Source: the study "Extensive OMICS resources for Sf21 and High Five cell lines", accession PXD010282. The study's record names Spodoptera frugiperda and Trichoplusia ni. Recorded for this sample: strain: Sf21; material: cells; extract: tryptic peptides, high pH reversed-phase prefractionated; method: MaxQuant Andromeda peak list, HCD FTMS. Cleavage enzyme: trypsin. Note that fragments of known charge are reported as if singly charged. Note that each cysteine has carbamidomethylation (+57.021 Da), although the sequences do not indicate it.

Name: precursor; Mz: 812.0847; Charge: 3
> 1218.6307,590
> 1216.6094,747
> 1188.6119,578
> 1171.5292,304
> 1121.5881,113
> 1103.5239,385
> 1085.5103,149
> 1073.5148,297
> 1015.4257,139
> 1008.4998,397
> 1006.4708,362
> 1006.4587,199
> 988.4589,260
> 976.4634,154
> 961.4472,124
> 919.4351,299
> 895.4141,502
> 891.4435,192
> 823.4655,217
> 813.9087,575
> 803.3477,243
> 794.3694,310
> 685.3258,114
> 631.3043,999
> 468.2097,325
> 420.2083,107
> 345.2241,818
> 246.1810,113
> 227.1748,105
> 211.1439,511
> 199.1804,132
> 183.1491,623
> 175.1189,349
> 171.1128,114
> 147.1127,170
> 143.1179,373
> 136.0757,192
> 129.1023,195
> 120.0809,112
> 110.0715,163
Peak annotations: 631.3043 -> y6 | 1216.6094 -> b11 | 183.1491 -> internal-PI-CO | 1218.6307 -> y11 | 1188.6119 -> a11 | 211.1439 -> internal-PI | 895.4141 -> y8 | 1008.4998 -> y9 | 1103.5239 -> b10 | 143.1179 -> a2 | 1006.4708 -> b9 | 794.3694 -> y7 | 919.4351 -> b8 | 988.4589 -> b9-H2O | 129.1023 -> y1-H2O | 136.0757 -> Y immonium | 891.4435 -> a8 | 147.1127 -> y1 | 110.0715 -> H immonium | 1085.5103 -> b10-H2O | 199.1804 -> internal-LI-CO | 171.1128 -> b2 | 685.3258 -> b6 | 1121.5881 -> y10 | 420.2083 -> y4 | 227.1748 -> internal-LI
Match: GINDERPHSPIPLITYPNSGEK
Conf.: very high, 99%
Other contenders: none
PTMs: none | Chemical formula: C107H168N30O35 | Mass error: +1.4 ppm | Explained intensity: 69% | Cleavages seen: 13 of 21 | Protein match: SFRICE_002965 (SFRICE_002965, A0A2H1W404) | Location: 311-332 | Precursor neutral mass: 2433.232 Da | Stretches of unproven order: G1-I2, N3-R6, P7-H8, P17-N18, S19-E21